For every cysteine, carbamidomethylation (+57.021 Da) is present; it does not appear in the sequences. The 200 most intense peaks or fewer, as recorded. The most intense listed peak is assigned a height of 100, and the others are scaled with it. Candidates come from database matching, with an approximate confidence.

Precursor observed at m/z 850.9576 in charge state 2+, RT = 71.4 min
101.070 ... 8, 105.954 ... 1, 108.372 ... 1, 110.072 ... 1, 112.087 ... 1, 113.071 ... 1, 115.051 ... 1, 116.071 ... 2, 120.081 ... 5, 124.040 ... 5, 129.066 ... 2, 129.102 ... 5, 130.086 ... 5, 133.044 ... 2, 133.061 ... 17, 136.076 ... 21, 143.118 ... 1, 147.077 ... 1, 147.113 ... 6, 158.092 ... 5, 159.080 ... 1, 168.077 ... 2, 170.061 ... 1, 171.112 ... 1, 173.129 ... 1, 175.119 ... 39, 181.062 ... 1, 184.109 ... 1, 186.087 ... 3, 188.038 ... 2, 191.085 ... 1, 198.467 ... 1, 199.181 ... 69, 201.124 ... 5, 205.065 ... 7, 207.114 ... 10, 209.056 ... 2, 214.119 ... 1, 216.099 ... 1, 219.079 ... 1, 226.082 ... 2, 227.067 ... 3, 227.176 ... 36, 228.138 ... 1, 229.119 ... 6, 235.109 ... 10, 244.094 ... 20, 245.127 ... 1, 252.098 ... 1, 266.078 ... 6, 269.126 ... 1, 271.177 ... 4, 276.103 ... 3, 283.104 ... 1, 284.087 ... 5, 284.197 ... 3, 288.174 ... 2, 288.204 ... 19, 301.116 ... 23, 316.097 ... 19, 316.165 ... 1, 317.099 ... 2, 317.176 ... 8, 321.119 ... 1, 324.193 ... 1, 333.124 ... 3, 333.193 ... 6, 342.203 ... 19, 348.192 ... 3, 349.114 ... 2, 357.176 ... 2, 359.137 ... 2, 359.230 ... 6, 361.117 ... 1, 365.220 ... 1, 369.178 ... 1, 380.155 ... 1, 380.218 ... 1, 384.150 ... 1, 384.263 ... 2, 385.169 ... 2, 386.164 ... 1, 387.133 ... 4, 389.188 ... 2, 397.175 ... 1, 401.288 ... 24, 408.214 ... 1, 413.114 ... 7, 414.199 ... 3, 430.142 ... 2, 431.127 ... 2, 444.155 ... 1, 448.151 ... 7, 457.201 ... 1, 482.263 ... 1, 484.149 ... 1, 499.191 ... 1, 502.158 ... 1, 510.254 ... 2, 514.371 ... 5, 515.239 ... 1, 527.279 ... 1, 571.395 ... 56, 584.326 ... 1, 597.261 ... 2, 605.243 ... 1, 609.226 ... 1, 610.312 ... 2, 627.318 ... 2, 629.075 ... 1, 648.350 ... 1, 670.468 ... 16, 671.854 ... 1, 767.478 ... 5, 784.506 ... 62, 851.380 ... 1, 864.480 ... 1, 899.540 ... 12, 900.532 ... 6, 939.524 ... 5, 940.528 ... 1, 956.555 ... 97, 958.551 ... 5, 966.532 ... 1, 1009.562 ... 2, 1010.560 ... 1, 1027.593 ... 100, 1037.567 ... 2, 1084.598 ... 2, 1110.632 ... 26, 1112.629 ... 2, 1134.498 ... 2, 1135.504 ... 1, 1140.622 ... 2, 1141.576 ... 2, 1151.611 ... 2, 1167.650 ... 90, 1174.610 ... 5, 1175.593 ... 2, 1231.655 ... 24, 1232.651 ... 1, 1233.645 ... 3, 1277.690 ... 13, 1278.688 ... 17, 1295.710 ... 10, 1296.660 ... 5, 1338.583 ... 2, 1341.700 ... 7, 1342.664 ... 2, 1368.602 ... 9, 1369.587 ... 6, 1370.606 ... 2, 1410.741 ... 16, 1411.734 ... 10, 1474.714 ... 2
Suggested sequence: LLDQGM[Oxidation]AGDNVGLLLR
Assignment confidence: secure
Also possible: nothing close
Mods: oxidation on M6
Elemental formula: C72H125N21O24S
Theoretical neutral mass: 1699.8927 Da
Precursor mass error: +4.7 ppm
Matched intensity: 73%
Bond coverage: 14 of 15
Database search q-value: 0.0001
Protein match: Elongation factor Tu (tuf, A0AA87NW34)
Position in protein: 266-281
Order not fixed by the main ion series: none
Identified fragments: 101.070 imm Q, 112.087 imm R-NH3, 129.066 int AG, 143.118 int GL-CO, 158.092 y1-NH3, 171.112 int GL, 175.119 y1, 186.087 int QG, 191.085 int M[Oxidation]A-CO, 199.181 a2, 201.124 int LD-CO, 205.065 int GM[Oxidation], 214.119 int NV, 216.099 int DQ-CO, 219.079 int M[Oxidation]A, 227.176 b2, 229.119 int LD, 244.094 int DQ, 271.177 y2-NH3, 276.103 int GM[Oxidation]A, 284.197 int GLL, 288.204 y2, 301.116 int DQG, 324.193 b3-H2O, 333.124 int QGM[Oxidation], 342.203 b3, 357.176 int LDQ, 384.263 y3-NH3, 401.288 y3, 414.199 int LDQG, 448.151 int DQGM[Oxidation], 510.254 b5-NH3, 514.371 y4, 527.279 b5, 571.395 y5, 670.468 y6, 767.478 y7-NH3, 784.506 y7, 899.540 y8, 939.524 y9-NH3, 940.528 y9-NH3 M+1, 956.555 y9, 1027.593 y10, 1110.632 y11-CH4SO, 1167.650 y12-CH4SO, 1231.655 y12, 1232.651 y12 M+1, 1295.710 y13-CH4SO, 1341.700 y13-H2O, 1410.741 y14-CH4SO, 1411.734 y14-CH4SO M+1

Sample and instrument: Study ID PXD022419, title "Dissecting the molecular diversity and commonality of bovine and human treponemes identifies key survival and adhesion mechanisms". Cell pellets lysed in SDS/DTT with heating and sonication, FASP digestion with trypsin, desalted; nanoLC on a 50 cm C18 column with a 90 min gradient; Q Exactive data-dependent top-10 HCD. Sample details: organism: Treponema sp. T19; material: cell pellet. Peptides were generated by digestion with trypsin. Data were collected on Q Exactive.